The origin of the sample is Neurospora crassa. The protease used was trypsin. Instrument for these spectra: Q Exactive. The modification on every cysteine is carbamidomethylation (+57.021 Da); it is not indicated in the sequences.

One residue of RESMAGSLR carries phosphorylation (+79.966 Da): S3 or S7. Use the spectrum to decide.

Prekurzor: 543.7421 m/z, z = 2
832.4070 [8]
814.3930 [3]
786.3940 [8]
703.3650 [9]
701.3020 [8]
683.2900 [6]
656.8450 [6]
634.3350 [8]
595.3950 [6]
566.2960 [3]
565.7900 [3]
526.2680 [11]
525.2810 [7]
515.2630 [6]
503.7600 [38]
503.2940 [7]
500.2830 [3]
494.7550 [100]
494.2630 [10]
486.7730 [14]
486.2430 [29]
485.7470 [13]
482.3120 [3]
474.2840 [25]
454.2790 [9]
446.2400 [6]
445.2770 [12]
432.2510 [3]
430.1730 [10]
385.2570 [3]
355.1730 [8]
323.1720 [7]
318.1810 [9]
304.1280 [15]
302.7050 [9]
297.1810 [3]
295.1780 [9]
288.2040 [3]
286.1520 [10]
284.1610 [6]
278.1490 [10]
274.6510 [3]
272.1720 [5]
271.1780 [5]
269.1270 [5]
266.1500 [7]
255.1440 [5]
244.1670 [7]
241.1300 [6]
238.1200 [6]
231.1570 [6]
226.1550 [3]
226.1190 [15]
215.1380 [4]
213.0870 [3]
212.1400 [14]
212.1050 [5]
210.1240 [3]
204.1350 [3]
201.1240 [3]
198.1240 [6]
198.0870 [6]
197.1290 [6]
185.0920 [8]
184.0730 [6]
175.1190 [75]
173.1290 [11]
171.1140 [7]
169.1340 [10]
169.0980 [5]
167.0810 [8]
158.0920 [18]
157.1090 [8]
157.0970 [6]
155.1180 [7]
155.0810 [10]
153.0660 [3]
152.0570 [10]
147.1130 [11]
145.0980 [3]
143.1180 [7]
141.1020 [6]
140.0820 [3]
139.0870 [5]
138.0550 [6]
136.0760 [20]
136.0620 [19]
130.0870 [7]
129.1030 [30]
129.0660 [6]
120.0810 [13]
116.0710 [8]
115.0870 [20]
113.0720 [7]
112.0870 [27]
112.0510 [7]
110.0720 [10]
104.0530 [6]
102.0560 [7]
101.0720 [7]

Site = S3; peptide = RES[Phospho]MAGSLR. y5 at 503.2940 and y6 at 634.3350 will fit S3 but will not fit S7.

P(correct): 0.99
What each peak is:
- y1, 175.1190
- y2, 288.2040
- y5, 503.2940
- y6, 634.3350
- b2, 286.1520
- y1-18, 157.1090
- y1-17, 158.0920
- y2-17, 271.1780
- y8-98, 832.4070
- b2-17, 269.1270
- b3-98, 355.1730
- b7-98, 701.3020
- b8-98, 814.3930
- p-98^2+, 494.7550
- E immonium, 102.0560
- M immonium, 104.0530
- R-17 immonium, 112.0870